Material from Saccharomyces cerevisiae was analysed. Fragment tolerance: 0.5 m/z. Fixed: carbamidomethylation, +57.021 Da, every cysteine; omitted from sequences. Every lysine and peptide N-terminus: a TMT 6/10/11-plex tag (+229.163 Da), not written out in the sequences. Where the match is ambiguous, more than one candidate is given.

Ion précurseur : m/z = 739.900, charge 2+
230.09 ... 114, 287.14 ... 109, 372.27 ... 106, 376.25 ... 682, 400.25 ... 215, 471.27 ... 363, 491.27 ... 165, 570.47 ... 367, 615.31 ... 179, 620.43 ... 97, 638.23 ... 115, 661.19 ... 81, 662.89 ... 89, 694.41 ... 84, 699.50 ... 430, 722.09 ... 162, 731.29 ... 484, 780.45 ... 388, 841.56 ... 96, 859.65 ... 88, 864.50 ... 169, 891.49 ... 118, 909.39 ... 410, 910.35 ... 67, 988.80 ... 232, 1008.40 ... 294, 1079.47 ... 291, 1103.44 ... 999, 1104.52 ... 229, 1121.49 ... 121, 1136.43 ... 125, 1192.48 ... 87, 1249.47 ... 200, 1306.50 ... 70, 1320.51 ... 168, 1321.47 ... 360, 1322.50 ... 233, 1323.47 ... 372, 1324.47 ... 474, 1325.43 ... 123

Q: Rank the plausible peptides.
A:
1. GLAVECEDK | confident, 99%

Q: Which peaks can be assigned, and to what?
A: 287.14 [b1+], 372.27 [a2+], 376.25 [y1+], 400.25 [b2+], 471.27 [b3+], 491.27 [y2+], 570.47 [b4+], 620.43 [y3+], 699.50 [b5+], 731.29 [prec-H2O++], 780.45 [y4+], 909.39 [y5+], 910.35 [y5+ 13C], 1008.40 [y6+], 1079.47 [y7+], 1103.44 [b8+], 1104.52 [b8+ 13C], 1192.48 [y8+]

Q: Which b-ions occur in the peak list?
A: b1, b2, b3, b4, b5 and b8.